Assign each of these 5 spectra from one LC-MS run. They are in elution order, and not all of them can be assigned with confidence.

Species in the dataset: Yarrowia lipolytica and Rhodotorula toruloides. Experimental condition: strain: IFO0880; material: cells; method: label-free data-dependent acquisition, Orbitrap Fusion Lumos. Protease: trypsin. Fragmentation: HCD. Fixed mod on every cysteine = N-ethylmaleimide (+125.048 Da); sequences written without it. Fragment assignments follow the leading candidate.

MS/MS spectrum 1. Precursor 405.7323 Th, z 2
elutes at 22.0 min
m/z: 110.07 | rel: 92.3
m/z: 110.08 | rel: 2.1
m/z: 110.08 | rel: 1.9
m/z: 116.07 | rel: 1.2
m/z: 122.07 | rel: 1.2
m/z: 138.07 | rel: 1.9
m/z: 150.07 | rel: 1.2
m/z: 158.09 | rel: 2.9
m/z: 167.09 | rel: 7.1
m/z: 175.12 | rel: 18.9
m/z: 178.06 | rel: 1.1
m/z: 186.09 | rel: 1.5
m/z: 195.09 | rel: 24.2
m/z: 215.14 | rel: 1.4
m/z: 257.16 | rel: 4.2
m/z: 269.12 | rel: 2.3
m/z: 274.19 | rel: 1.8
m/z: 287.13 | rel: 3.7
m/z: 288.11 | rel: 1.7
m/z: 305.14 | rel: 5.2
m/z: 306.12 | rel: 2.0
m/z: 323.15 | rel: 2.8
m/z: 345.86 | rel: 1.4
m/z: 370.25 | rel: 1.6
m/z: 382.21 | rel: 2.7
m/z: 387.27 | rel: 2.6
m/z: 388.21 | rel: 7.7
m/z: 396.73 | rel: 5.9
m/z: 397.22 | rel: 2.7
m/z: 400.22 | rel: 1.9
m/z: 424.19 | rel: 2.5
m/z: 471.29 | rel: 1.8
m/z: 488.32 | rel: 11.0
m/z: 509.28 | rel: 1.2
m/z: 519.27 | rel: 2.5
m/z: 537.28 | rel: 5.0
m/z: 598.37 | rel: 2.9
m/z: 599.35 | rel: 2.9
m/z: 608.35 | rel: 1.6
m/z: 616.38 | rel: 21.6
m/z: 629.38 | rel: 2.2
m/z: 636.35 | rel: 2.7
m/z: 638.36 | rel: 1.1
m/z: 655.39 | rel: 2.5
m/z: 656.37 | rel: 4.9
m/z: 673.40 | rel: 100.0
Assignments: 110.07 immonium H, 158.09 y_1-NH3, 167.09 a_2, 175.12 y_1, 186.09 GQ internal, 195.09 b_2, 215.14 TL internal, 257.16 y_2-NH3, 269.12 GQT-H2O internal, 274.19 y_2, 287.13 GQT internal, 305.14 b_3-H2O, 306.12 b_3-NH3, 323.15 b_3, 370.25 y_3-NH3, 387.27 y_3, 396.73 precursor-H2O 2+, 397.22 precursor-NH3 2+, 400.22 GQTL internal, 424.19 b_4, 471.29 y_4-NH3, 488.32 y_4, 509.28 a_5, 519.27 b_5-H2O, 537.28 b_5, 598.37 y_5-H2O, 599.35 y_5-NH3, 608.35 a_6, 616.38 y_5, 636.35 b_6, 655.39 y_6-H2O, 656.37 y_6-NH3, 673.40 y_6
Likeliest peptide: HGQTLVR 99%

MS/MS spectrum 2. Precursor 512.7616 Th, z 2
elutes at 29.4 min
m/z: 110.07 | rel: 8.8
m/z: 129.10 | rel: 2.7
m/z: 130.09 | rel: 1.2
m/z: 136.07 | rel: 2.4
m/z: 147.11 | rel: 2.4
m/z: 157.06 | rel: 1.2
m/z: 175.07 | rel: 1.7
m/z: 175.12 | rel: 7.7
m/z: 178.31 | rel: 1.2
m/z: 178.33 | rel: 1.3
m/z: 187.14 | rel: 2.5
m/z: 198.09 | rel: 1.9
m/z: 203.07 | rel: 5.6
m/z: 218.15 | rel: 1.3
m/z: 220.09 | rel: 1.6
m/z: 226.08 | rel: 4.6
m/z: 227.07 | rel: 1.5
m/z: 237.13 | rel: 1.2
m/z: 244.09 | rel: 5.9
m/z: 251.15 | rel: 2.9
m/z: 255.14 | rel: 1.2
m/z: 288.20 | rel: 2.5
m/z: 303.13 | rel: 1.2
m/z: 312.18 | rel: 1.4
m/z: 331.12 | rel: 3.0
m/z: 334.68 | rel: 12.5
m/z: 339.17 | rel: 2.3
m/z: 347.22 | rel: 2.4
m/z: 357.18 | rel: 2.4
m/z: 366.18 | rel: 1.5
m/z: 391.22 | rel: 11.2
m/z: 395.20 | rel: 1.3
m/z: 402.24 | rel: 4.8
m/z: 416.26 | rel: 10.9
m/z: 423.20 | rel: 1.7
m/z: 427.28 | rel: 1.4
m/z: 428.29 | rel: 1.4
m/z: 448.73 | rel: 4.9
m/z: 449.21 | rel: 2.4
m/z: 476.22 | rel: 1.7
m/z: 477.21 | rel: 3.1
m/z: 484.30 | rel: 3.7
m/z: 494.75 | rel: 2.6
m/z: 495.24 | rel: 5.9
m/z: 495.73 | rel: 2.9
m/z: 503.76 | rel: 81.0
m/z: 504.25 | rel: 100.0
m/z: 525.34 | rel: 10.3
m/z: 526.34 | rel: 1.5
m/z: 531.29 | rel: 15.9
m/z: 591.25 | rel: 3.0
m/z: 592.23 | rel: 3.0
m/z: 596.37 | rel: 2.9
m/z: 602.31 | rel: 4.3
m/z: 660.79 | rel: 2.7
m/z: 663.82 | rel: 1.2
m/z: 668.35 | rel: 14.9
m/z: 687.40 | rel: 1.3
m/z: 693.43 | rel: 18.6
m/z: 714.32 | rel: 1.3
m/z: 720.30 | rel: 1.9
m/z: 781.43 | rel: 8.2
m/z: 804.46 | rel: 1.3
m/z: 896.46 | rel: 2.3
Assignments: 110.07 immonium H, 175.12 y_1, 226.08 b_2-H2O, 227.07 b_2-NH3, 244.09 b_2, 251.15 LH internal, 288.20 y_2, 334.68 y_5 2+, 339.17 b_3-H2O, 357.18 b_3, 366.18 DLH internal, 391.22 y_6 2+, 416.26 y_3, 448.73 y_7 2+, 476.22 b_4-H2O, 477.21 b_4-NH3, 503.76 precursor-H2O 2+, 504.25 precursor-NH3 2+, 531.29 y_4, 591.25 b_5-H2O, 592.23 b_5-NH3, 668.35 y_5, 781.43 y_6, 896.46 y_7
Likeliest peptide: QDLHDQLR 99%

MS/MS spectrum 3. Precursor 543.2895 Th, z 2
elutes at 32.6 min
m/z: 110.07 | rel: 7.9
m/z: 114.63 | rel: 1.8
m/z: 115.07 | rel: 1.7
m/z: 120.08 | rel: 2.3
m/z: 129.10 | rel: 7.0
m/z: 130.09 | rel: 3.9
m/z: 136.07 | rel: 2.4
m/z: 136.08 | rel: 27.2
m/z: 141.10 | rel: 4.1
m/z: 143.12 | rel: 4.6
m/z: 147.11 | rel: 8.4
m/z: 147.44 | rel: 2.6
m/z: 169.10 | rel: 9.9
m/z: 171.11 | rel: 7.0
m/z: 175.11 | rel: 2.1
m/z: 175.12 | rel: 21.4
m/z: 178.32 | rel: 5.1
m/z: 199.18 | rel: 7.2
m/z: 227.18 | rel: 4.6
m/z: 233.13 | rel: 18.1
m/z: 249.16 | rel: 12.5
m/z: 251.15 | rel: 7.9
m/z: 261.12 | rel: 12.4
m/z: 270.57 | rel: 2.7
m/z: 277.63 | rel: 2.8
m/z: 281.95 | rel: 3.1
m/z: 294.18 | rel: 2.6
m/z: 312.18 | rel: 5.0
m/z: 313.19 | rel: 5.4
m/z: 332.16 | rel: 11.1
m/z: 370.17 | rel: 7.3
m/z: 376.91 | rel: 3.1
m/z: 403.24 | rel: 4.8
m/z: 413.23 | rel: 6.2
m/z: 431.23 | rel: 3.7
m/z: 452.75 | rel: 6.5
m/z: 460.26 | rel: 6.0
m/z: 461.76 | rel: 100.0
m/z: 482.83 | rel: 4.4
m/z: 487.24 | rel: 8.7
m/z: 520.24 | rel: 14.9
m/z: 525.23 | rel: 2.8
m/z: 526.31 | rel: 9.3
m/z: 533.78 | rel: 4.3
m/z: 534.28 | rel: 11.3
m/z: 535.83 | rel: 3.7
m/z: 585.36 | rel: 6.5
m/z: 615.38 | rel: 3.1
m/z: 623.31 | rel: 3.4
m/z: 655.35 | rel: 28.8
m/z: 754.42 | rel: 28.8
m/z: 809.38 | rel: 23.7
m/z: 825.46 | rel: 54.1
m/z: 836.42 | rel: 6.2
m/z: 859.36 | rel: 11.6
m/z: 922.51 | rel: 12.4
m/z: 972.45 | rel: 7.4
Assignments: 110.07 immonium H, 136.08 immonium Y, 141.10 PA-CO internal, 143.12 AV-CO internal, 169.10 PA internal, 171.11 AV internal, 175.12 y_1, 233.13 a_2, 251.15 IH internal, 261.12 b_2, 312.18 y_2, 332.16 b_3, 413.23 y_7 2+, 431.23 b_4, 452.75 y_8-H2O 2+, 461.76 y_8 2+, 526.31 y_4, 655.35 y_5, 754.42 y_6, 825.46 y_7, 922.51 y_8
Likeliest peptide: YPAVETIHR 99%

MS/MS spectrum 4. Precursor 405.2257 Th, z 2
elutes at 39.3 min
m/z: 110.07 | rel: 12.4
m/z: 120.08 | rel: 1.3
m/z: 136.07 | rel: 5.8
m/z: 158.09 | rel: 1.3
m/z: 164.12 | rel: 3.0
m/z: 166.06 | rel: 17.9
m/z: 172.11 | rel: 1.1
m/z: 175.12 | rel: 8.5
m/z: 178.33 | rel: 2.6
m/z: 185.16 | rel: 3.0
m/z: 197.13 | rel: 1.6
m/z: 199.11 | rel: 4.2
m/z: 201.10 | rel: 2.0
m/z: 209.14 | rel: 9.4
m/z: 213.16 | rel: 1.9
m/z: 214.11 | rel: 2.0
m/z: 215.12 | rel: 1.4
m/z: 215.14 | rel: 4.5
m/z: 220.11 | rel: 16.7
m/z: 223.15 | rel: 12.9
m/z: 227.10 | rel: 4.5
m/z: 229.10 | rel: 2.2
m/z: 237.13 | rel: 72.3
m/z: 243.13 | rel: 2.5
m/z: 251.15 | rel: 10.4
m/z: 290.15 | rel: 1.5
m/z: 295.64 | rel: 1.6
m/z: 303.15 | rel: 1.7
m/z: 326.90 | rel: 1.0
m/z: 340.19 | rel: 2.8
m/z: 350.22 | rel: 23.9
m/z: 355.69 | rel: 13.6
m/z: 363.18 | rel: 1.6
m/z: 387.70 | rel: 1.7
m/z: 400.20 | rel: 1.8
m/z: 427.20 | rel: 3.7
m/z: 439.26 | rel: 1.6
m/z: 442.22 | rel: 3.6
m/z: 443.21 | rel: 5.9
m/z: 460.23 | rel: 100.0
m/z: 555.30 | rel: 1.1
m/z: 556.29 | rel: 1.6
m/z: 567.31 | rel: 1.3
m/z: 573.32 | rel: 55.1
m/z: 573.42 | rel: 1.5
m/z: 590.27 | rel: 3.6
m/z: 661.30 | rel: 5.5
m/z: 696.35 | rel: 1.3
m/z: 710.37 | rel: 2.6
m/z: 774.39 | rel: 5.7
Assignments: 110.07 immonium H, 158.09 y_1-NH3, 175.12 y_1, 201.10 PM-CO internal, 209.14 a_2, 215.12 y_2-NH3, 223.15 HI-CO internal, 229.10 PM internal, 237.13 b_2, 251.15 HI internal, 350.22 b_3, 355.69 y_6 2+, 363.18 y_3, 442.22 y_4-H2O, 443.21 y_4-NH3, 460.23 y_4, 556.29 y_5-NH3, 573.32 y_5, 710.37 y_6
Likeliest peptide: VHIPMGR 99%

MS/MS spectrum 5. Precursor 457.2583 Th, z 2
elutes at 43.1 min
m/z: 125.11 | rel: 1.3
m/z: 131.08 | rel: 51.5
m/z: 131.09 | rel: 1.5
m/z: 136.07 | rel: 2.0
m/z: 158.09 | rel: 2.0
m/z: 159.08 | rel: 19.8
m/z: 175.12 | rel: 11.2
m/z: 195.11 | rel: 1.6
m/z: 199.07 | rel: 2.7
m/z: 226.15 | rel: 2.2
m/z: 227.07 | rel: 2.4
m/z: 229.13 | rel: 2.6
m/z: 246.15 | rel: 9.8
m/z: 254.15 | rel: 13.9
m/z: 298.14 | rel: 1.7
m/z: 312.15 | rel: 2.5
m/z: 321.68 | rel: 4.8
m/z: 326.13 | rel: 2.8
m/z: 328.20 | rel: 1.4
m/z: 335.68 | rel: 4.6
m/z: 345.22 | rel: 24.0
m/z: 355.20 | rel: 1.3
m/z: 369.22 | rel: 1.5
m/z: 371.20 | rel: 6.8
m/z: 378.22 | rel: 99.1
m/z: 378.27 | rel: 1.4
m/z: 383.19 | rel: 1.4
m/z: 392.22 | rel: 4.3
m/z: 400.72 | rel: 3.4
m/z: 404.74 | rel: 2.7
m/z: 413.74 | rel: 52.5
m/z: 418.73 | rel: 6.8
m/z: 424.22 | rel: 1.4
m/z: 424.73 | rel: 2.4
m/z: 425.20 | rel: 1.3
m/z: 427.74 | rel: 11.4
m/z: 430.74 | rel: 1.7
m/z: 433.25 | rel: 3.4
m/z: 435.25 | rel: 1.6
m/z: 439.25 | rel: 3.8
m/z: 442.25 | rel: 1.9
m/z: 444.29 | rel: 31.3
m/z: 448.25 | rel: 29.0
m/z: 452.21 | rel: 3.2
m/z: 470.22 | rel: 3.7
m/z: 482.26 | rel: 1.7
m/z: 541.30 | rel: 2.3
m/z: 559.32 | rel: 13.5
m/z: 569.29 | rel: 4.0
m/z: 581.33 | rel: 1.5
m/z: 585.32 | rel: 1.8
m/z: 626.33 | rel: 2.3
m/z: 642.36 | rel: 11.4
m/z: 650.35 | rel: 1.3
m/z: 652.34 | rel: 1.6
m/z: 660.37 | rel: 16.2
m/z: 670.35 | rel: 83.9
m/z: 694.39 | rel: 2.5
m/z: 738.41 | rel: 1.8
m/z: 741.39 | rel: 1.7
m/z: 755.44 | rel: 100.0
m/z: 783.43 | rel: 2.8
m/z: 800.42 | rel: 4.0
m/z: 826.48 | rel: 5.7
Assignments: 131.08 a_2, 158.09 y_1-NH3, 159.08 b_2, 175.12 y_1, 199.07 T(-h2o)D internal, 229.13 y_2-NH3, 246.15 y_2, 254.15 b_3-H2O, 298.14 T(-h2o)DV internal, 312.15 LT(-h2o)D internal, 321.68 y_6 2+, 328.20 y_3-NH3, 345.22 y_3, 355.20 b_4, 369.22 y_7-H2O 2+, 378.22 y_7 2+, 383.19 ALT(-h2o)D internal, 404.74 y_8-H2O 2+, 413.74 y_8 2+, 444.29 y_4, 448.25 precursor-H2O 2+, 452.21 b_5-H2O, 470.22 b_5, 541.30 y_5-H2O, 559.32 y_5, 569.29 b_6, 642.36 y_6, 650.35 b_7-H2O, 738.41 y_7-NH3, 755.44 y_7, 826.48 y_8
Likeliest peptide: SALT(-h2o)DVVAR 25%